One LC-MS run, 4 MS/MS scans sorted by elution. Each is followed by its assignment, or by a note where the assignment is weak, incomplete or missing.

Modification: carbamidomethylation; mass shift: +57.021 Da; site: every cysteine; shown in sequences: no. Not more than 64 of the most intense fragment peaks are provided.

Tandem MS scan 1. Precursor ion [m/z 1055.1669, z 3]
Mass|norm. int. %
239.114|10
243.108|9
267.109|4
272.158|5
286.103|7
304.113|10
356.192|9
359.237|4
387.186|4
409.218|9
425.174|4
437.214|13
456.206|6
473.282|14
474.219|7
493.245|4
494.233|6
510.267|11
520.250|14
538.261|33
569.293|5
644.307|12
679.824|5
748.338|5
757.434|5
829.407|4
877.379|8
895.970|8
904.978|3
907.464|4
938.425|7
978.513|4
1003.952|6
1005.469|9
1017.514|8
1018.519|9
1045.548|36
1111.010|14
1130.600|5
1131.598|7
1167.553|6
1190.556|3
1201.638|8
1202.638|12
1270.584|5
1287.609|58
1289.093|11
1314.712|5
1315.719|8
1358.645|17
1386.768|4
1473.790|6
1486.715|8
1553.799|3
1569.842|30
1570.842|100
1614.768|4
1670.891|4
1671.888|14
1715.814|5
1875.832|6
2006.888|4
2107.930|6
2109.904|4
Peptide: AVTDSINQLITMCTQQAPGQKECDNALR at M+1
Estimated confidence: 50%
Close rivals: AVTDSIN(deam)QLITMCTQQAPGQKECDNALR 25%; AVTDSINQ(deam)LITMCTQQAPGQKECDNALR 15%
Annotation (top candidate): 1287.609 = y(11)+ | 1358.645 = y(12)+ | 473.282 = y(4)+ | 1111.010 = y(19)++ | 644.307 = y(11)++ | 304.113 = internal-TDS | 356.192 = internal-INQ | 1005.469 = y(8)+ | 877.379 = y(7)+ | 1486.715 = y(13)+ | 286.103 = internal-TDS-H2O | 938.425 = y(16)++ | 474.219 = b(5)+ | 1167.553 = y(20)++ | 2107.930 = y(18)+ | 456.206 = b(5)-H2O+ | 1875.832 = y(16)+ | 494.233 = y(8)-H2O++ | 1003.952 = y(17)++ | 272.158 = b(3)+ | 748.338 = y(6)+ | 1270.584 = y(11)-NH3+ | 1715.814 = y(15)+ | 679.824 = y(12)++ | 569.293 = b(6)-H2O+ | 1614.768 = y(14)+ | 829.407 = b(8)+ | 2006.888 = y(17)+ | 387.186 = b(4)+ | 359.237 = y(3)+ | 1190.556 = y(10)+

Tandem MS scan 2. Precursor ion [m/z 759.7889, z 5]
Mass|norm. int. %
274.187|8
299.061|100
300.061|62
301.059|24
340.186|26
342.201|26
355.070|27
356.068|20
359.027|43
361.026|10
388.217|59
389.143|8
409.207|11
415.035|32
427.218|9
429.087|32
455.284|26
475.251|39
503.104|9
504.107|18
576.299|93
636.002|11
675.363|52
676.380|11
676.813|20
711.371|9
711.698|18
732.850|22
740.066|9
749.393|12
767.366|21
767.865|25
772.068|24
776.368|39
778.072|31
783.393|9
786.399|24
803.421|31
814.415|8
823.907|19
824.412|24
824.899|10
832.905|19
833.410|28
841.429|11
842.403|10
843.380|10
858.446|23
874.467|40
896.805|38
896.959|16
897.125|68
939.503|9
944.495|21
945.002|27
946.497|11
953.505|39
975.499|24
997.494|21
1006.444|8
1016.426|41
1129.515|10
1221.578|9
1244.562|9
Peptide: RAPSVANVGSHCDLSLKIPEISIQDMTAQVTSPSGK at M+1
Estimated confidence: 90%
Annotation: 576.299 = y(6)+ | 388.217 = y(4)+ | 675.363 = y(7)+ | 874.467 = y(9)+ | 953.505 = b(18)++ | 475.251 = y(5)+ | 776.368 = b(15)++ | 896.805 = b(25)+++ | 803.421 = y(8)+ | 778.072 = b(22)+++ | 833.410 = b(16)++ M+1 | 945.002 = b(18)-NH3++ | 340.186 = b(7)-NH3++ | 767.865 = b(15)-NH3++ | 975.499 = y(10)+ | 786.399 = y(8)-NH3+ | 824.412 = b(16)-NH3++ | 858.446 = b(24)+++ | 732.850 = b(14)++ | 767.366 = b(15)-H2O++ | 944.495 = b(18)-H2O++ | 823.907 = b(16)-H2O++ | 832.905 = b(16)++ | 896.959 = b(17)++ | 636.002 = b(18)+++ | 427.218 = internal-PEIS | 711.371 = b(20)+++ | 1221.578 = y(12)+ | 939.503 = b(10)+

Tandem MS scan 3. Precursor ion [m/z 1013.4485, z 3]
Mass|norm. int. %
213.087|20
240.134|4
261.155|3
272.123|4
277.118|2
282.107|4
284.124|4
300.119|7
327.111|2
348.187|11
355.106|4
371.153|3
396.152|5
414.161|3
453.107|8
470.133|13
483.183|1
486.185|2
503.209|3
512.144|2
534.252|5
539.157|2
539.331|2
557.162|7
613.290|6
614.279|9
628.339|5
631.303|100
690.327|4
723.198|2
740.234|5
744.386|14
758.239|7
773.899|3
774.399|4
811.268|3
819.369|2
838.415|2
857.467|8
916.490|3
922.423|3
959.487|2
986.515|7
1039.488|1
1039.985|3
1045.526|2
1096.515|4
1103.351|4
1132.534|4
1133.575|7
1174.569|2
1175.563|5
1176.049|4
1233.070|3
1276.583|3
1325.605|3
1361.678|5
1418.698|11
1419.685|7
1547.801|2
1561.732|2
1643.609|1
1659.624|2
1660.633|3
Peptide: CNPDSNSANCLEEKGPMFELLPGESNK at M+1
Estimated confidence: 45%
Close rivals: CNPDSNSAN(deam)CLEEKGPMFELLPGESNK 30%; CNPDSN(deam)SANCLEEKGPMFELLPGESNK 15%
Annotation (top candidate): 631.303 = y(6)+ | 213.087 = internal-PD | 744.386 = y(7)+ | 470.133 = b(4)-NH3+ | 1418.698 = y(13)+ | 348.187 = y(3)+ | 614.279 = y(6)-NH3+ | 857.467 = y(8)+ | 300.119 = internal-PDS | 1133.575 = y(10)+ | 758.239 = b(7)-NH3+ | 986.515 = y(9)+ | 557.162 = b(5)-NH3+ | 613.290 = y(6)-H2O+ | 534.252 = y(5)+ | 1361.678 = y(12)+ | 1175.563 = y(21)++ | 774.399 = y(14)++ M+1 | 1103.351 = b(10)-NH3+ | 284.124 = internal-PGE | 355.106 = b(3)-NH3+ | 1096.515 = y(19)++ | 282.107 = internal-PDS-H2O | 773.899 = y(14)++ | 414.161 = internal-NPDS | 261.155 = y(2)+ | 1660.633 = b(15)-NH3+ M+1 | 1039.985 = y(18)++ M+1 | 371.153 = internal-PGES | 277.118 = internal-FE | 959.487 = y(17)++ | 838.415 = y(15)++ | 1659.624 = b(15)-NH3+ | 1039.488 = y(18)++

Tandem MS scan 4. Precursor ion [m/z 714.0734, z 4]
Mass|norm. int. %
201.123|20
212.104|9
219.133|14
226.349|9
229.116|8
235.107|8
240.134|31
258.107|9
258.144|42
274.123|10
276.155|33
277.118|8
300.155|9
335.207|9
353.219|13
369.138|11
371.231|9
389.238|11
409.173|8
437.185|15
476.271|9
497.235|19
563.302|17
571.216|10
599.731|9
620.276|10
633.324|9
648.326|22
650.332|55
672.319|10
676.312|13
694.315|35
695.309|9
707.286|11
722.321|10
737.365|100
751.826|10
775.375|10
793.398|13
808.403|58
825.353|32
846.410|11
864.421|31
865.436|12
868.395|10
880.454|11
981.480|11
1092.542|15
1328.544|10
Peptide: EKLCYVALDFEQEMAM(ox)AASSSSLEK
Estimated confidence: 45%
Close rivals: EKLCYVALDFEQEM(ox)AMAASSSSLEK 40%
Same sequence; the site is what is uncertain.
Annotation (top candidate): 737.365 = y(7)+ | 808.403 = y(8)+ | 650.332 = y(6)+ | 258.144 = b(2)+ | 694.315 = b(5)+ | 276.155 = y(2)+ | 864.421 = b(7)+ | 240.134 = b(2)-H2O+ | 201.123 = internal-SL | 563.302 = y(5)+ | 1092.542 = b(9)+ | 437.185 = internal-LCY | 353.219 = b(3)-H2O+ | 676.312 = b(5)-H2O+ | 793.398 = b(6)+ | 389.238 = y(3)+ | 846.410 = b(7)-H2O+ | 274.123 = internal-LC | 775.375 = b(6)-H2O+ | 476.271 = y(4)+ | 300.155 = internal-ALD | 258.107 = internal-EQ | 371.231 = b(3)+ | 277.118 = internal-FE | 229.116 = internal-LD

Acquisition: Organism(s): Homo sapiens. Sample details: clinical group: rheumatoid arthritis; material: CD56+ NK cells; treatment: tocilizumab; time: 4 months; method: LC-MS/MS Q Exactive. The protein sample was treated with trypsin for digestion. How were the ions fragmented? By HCD.